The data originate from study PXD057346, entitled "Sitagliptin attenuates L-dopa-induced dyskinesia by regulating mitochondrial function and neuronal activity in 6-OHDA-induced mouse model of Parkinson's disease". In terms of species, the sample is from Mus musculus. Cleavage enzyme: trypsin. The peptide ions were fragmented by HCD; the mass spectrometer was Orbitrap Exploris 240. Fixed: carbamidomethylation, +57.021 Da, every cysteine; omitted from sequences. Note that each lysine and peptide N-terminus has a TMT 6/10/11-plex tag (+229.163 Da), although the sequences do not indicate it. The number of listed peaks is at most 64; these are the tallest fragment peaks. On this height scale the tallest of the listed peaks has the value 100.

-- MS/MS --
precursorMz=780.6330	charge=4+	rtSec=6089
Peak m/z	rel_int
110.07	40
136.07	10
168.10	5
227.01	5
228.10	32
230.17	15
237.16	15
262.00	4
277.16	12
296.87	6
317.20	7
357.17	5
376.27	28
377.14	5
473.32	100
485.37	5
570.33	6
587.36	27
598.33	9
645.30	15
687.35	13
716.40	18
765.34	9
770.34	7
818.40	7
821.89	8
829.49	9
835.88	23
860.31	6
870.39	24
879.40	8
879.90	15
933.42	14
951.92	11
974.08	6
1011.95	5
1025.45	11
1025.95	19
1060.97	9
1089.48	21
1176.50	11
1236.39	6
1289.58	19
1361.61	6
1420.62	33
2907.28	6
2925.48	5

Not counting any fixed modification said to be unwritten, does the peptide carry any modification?
None.

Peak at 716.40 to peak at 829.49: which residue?
The two peaks differ by 113.09; this matches leucine or isoleucine (L/I), residue mass 113.08.

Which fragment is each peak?
y2 = 473.32, H immonium = 110.07, b10 = 1420.62, y1 = 376.27, y3 = 587.36, b13-H2O²⁺ = 870.39, b12²⁺ = 835.88, b17²⁺ = 1089.48, b15²⁺ 13C = 1025.95, b9 = 1289.58, y4 = 716.40, tag ion = 230.17, b13²⁺ 13C = 879.90, y2²⁺ = 237.16, b6 = 933.42, b4 = 687.35, b14-H2O²⁺ = 951.92, b8 = 1176.50, b15²⁺ = 1025.45, Y immonium = 136.07, b16²⁺ = 1060.97, y5 = 829.49, b13²⁺ = 879.40, b1 = 317.20, b11-H2O²⁺ = 770.34, b5 = 818.40, y3-NH3 = 570.33, internal ENL = 357.17

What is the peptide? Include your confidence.
SPWSMDENLMHISYEAGILENPK
How sure: very strong, 99%

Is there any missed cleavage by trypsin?
None.

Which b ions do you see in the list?
b1, b4, b5, b6, b8, b9, b10, b12, b13, b15, b16 and b17.

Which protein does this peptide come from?
Argininosuccinate synthase (Ass1, P16460), residues 177 to 199.

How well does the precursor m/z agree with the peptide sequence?
-15.4 ppm, based on a calculated m/z of 780.6450.